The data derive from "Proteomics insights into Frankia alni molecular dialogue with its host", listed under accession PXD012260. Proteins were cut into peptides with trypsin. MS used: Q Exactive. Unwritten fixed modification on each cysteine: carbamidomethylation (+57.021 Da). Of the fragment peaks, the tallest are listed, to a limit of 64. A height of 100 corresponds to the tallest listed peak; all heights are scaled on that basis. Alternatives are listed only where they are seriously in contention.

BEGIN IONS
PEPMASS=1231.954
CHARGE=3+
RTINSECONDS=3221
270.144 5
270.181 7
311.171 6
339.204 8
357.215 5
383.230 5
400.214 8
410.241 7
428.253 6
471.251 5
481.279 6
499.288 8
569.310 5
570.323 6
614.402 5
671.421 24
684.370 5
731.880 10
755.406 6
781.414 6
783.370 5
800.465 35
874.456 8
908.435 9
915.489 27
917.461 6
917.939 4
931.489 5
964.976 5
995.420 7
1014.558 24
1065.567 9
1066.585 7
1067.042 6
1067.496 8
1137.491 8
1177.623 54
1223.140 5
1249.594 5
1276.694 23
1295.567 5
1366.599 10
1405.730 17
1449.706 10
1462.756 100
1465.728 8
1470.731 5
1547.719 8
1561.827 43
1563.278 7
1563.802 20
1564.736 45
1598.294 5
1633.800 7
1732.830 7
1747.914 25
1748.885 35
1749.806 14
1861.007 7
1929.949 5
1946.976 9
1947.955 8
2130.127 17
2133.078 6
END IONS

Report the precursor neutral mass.
3692.840 Da, from (m/z − 1.00728) × 3.

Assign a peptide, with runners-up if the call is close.
#1 VVASAAANAENNHSLDPATLWVGEVYVDEGPTLKR	very strong, 99%

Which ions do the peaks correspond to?
m/z 270.144: PAT internal
m/z 270.181: b3
m/z 339.204: b4-H2O
m/z 357.215: b4
m/z 383.230: PATL internal
m/z 410.241: b5-H2O
m/z 428.253: b5
m/z 481.279: b6-H2O
m/z 499.288: b6
m/z 569.310: PATLW internal
m/z 570.323: b7
m/z 614.402: y5
m/z 671.421: y6
m/z 684.370: b8
m/z 731.880: y13^2
m/z 755.406: b9
m/z 781.414: y14^2
m/z 800.465: y7
m/z 874.456: y15^2
m/z 908.435: b19-H2O^2
m/z 915.489: y8
m/z 964.976: b20-H2O^2
m/z 1014.558: y9
m/z 1065.567: y19^2
m/z 1177.623: y10
m/z 1223.140: y22^2
m/z 1249.594: b13
m/z 1276.694: y11
m/z 1405.730: y12
m/z 1449.706: b15
m/z 1462.756: y13
m/z 1547.719: b16-NH3
m/z 1561.827: y14
m/z 1564.736: b16
m/z 1598.294: y29^2
m/z 1633.800: y30^2
m/z 1732.830: b18
m/z 1747.914: y15
m/z 1861.007: y16
m/z 1929.949: b20-NH3
m/z 1946.976: b20
m/z 2130.127: y19

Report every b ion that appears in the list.
b3, b4, b5, b6, b7, b8, b9, b13, b15, b16, b18 and b20.